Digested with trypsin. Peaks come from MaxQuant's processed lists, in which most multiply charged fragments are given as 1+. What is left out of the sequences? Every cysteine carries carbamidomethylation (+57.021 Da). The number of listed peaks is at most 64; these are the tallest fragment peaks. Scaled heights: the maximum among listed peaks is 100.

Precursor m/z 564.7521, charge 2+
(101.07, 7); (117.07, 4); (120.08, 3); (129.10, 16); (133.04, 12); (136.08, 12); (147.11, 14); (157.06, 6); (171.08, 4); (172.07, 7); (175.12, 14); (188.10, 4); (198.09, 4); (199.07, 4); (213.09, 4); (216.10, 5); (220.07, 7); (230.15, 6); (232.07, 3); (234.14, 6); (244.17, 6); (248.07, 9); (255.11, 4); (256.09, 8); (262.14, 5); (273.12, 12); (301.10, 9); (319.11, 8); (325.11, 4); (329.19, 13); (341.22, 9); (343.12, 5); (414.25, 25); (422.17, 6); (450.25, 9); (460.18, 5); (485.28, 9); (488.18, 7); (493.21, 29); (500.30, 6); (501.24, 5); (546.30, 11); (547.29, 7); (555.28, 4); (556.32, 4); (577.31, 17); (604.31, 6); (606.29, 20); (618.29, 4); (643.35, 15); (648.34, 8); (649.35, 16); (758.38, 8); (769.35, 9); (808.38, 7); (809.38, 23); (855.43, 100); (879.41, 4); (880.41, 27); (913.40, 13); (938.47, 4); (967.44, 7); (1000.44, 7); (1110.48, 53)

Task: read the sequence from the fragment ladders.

Precursor record: m/z 564.7521 | charge 2+ | neutral mass 1127.490 Da.

The y series goes from the C-terminus, and its starting value is water plus a proton (19.018):
y1 147.11: +128.09 = K
y2 262.14: +115.03 = D
y3 422.17: +160.03 = C(+57.02)
y4 493.21: +71.04 = A
y5 606.29: +113.08 = L/I
y6 769.35: +163.06 = Y
y8 913.40: +144.05 = perhaps G + S (order unknown)
y9 1000.44: +87.04 = S
The whole peptide (MH+) lies 128.06 above the last y ion, matching Q

For the b series, read from the N-terminus and start from a proton (1.007):
b2 216.10: +215.09 = perhaps N + T, or Q + S (order unknown)
b3 273.12: +57.02 = G

Between the cleavages of b 273.12 and y 769.35, by the precursor mass: 87.03 = S

The match is QSGSYIACDK (calculated mass 1127.492 Da). The mass differences alone cannot distinguish L from I.

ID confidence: 99%
Peak annotations: 493.21 y4 | 606.29 y5 | 129.10 y1-H2O | 147.11 y1 | 913.40 y8 | 273.12 b3 | 136.08 imm(Y) | 133.04 imm(C(cam)) | 769.35 y6 | 256.09 b3-NH3 | 101.07 a1 | 1000.44 y9 | 422.17 y3 | 262.14 y2 | 460.18 internal-IACD | 216.10 b2 | 343.12 b4-NH3 | 199.07 b2-NH3 | 198.09 b2-H2O | 188.10 a2 | 255.11 b3-H2O | 618.29 b6-H2O